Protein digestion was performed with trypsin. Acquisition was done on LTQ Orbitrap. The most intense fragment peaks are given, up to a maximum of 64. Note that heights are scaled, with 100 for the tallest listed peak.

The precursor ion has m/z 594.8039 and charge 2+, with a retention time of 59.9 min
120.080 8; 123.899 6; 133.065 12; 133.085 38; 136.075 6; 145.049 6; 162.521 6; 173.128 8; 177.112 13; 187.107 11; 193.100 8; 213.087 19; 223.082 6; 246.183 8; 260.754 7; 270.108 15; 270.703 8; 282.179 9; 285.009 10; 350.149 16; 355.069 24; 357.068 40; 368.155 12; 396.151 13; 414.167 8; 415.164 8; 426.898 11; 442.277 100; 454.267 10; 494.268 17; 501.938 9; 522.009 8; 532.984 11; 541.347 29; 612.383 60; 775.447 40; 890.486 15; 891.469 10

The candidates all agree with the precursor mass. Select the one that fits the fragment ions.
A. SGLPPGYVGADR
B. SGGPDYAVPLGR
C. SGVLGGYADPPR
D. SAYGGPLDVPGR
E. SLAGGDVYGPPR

Candidate B: SGGPDYAVPLGR. b and y ion matches: 0 for A, 6 for B, 0 for C, 0 for D and 0 for E.

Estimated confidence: almost certain, 99%
Fragment assignments: y4 = 442.28, y5 = 541.35, y6 = 612.38, y7 = 775.45, y9 2+ = 494.27, b5 = 414.17, b5-H2O = 396.15, PD internal = 213.09, GPD internal = 270.11, Y immonium = 136.08